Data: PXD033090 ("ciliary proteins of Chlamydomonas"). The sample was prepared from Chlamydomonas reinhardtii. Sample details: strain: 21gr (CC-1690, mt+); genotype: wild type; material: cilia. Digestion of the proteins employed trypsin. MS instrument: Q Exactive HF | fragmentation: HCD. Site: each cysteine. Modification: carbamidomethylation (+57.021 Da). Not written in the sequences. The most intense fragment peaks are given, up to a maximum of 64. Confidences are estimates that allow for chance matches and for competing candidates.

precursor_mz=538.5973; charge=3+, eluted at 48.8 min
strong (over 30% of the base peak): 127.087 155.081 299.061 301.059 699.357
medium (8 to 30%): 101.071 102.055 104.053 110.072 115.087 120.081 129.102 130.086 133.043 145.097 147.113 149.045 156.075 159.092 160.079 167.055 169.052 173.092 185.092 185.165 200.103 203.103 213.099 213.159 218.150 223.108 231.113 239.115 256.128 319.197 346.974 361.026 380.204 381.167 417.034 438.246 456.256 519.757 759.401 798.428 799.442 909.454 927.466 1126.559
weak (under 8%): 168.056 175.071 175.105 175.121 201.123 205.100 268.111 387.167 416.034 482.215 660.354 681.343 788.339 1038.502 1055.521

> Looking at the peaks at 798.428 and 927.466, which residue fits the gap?
Subtraction gives 129.038, which matches the residue mass of glutamate (E) (129.043).

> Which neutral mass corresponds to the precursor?
A neutral mass of 1612.770 Da follows from (m/z − 1.00728) × 3.

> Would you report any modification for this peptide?
Negative.

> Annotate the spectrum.
m/z 147.113: y(1) +K
m/z 218.150: y(2) +A
m/z 319.197: y(3) +T
m/z 456.256: y(4) +H
m/z 699.357: y(6) +GW
m/z 798.428: y(7) +V
m/z 927.466: y(8) +E
m/z 1055.521: y(9) +Q
m/z 1126.559: y(10) +A
m/z 155.081: b(2) +GP
m/z 387.167: b(4) +MT
m/z 129.102: y(1)-H2O
m/z 130.086: y(1)-NH3
m/z 201.123: y(2)-NH3
m/z 438.246: y(4)-H2O
m/z 681.343: y(6)-H2O
m/z 909.454: y(8)-H2O
m/z 1038.502: y(9)-NH3
m/z 519.757: y(9)-NH3^2+
m/z 268.111: b(3)-H2O
m/z 127.087: a(2)
m/z 145.097: internal-TA-CO
m/z 173.092: internal-TA
m/z 185.092: internal-TT-H2O
m/z 200.103: internal-AQ
m/z 203.103: internal-TT
m/z 239.115: internal-HT
m/z 381.167: internal-GWH
m/z 482.215: internal-GWHT
m/z 101.071: imm Q
m/z 102.055: imm E
m/z 104.053: imm M
m/z 110.072: imm H
m/z 159.092: imm W

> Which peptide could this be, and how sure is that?
GPMTTAQEVGWHTAK (confident, 99%)

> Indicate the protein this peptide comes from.
Uncharacterized protein (CHLRE_06g283100v5, A8J250), residues 149 to 163.